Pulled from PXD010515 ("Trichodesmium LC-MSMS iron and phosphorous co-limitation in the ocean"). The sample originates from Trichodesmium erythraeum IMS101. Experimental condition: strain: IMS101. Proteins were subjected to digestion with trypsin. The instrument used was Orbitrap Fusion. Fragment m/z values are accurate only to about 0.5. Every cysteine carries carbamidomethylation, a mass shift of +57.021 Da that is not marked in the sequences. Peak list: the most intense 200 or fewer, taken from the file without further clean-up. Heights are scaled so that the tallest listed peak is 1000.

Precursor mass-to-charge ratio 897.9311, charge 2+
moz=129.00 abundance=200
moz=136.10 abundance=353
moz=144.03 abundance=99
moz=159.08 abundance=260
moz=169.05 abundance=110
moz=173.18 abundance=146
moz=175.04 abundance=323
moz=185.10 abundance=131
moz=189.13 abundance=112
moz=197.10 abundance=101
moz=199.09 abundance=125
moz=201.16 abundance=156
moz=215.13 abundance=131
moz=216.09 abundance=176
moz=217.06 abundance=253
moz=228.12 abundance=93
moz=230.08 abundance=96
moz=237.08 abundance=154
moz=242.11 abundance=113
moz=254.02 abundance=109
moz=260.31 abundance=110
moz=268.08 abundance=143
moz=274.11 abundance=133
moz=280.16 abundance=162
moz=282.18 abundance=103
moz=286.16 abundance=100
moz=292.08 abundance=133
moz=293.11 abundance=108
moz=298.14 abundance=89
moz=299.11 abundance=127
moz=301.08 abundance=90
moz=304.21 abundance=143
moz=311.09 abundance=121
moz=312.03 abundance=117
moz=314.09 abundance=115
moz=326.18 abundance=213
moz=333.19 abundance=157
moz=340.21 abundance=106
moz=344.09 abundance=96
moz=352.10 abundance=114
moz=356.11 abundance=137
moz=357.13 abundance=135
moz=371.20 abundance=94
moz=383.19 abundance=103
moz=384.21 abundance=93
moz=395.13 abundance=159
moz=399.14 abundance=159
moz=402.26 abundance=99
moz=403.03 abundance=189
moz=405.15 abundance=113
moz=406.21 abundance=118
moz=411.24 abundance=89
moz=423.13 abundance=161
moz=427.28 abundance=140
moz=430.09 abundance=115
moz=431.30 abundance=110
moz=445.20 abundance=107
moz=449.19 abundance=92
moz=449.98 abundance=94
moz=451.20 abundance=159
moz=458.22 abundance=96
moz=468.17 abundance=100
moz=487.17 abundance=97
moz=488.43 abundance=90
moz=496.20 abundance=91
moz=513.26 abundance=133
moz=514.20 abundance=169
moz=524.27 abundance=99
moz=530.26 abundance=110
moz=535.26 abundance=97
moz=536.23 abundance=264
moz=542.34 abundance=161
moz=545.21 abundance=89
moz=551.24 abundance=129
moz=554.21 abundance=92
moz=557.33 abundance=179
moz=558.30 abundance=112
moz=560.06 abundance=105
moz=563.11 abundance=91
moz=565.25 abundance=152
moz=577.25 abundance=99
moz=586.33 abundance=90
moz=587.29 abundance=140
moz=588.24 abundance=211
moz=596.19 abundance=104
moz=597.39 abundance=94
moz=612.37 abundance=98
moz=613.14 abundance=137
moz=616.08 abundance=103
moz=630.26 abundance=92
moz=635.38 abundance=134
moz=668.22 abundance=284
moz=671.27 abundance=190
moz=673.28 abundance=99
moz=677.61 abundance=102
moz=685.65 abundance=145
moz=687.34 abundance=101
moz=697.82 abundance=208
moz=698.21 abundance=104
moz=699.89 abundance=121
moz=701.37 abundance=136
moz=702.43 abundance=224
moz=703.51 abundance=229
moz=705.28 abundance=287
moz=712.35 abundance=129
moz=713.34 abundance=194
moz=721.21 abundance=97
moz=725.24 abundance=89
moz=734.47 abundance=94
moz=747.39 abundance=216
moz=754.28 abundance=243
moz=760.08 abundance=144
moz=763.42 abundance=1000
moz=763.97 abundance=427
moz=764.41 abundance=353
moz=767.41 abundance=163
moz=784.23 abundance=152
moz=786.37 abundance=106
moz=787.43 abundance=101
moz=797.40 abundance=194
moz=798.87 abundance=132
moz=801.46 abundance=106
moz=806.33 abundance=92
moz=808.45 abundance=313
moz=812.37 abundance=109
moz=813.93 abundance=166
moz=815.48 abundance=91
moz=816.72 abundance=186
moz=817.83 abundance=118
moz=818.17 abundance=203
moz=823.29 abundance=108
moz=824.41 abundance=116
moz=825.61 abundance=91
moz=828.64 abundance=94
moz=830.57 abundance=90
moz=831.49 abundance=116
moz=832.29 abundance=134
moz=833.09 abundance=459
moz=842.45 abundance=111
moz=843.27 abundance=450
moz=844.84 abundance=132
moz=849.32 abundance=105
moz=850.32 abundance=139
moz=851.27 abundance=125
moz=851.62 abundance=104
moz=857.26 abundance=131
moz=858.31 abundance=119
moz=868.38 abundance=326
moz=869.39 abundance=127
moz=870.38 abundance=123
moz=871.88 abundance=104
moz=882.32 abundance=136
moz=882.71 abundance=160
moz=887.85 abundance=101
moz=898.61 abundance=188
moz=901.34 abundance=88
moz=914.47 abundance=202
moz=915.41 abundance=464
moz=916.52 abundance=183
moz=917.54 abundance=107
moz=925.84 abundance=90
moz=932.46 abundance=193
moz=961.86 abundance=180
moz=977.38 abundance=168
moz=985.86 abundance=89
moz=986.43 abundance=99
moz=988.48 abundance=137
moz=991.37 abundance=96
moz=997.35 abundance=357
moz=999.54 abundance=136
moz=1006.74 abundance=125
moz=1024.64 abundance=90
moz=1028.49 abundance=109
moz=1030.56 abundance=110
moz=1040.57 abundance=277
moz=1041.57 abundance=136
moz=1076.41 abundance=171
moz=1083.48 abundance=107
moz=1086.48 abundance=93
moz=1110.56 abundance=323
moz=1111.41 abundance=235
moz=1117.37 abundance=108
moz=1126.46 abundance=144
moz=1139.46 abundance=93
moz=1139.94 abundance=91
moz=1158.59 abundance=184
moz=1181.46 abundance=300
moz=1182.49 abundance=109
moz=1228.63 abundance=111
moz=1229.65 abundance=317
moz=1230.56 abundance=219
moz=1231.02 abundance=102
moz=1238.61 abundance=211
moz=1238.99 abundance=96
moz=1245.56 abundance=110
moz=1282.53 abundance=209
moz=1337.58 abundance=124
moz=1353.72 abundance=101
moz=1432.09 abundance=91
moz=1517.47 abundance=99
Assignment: TNPSITALEYQEDWK (90%)
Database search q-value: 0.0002
Protein match: Uncharacterized protein (Tery_4120, Q10X96)
Residues: 250-264
Neutral mass: 1793.848 Da
Peak identities:
mz,ion
333.19,y2
577.25,y4
705.28,y5
868.38,y6
997.35,y7
1110.56,y8
1181.46,y9
1282.53,y10
216.09,b2
513.26,b5
850.32,y6-H2O
199.09,b2-NH3
383.19,b4-NH3
496.20,b5-NH3
586.33,a6
136.10,Imm-Y
159.08,Imm-W
869.39,y6 M+1
1111.41,y8 M+1
1182.49,y9 M+1